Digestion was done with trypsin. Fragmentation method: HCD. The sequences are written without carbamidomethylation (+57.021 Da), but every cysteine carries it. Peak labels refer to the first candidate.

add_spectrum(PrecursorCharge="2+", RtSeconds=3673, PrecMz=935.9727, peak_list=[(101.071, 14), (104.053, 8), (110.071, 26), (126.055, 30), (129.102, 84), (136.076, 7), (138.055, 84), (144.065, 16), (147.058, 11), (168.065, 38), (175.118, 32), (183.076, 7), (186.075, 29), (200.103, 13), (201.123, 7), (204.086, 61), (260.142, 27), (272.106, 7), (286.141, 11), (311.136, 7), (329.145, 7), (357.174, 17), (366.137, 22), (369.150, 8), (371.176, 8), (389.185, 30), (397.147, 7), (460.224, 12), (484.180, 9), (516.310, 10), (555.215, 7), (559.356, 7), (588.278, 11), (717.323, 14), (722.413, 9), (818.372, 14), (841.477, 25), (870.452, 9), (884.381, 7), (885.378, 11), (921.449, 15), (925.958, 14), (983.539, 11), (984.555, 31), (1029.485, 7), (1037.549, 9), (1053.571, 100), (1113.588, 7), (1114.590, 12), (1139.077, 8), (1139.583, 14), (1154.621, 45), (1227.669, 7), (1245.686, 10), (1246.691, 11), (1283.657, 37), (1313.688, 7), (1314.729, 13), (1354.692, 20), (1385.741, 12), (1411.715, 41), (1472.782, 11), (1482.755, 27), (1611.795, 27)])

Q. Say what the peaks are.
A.
175.12,y1
559.36,y5
722.41,y6
1053.57,y9
1154.62,y10
1283.66,y11
1354.69,y12
1411.72,y13
1482.76,y14
1611.80,y15
870.45,y16 2+
260.14,b2
389.19,b3
460.22,b4
588.28,b6
717.32,b7
818.37,b8
371.18,b3-H2O
200.10,int AGA
286.14,int TPS
329.15,int EAGA
104.05,imm M
136.08,imm Y

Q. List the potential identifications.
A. MKEAGAETPSFYSALLR
Confidence: very high, 99%

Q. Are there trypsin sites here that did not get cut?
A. 1; cleavage was missed after K2.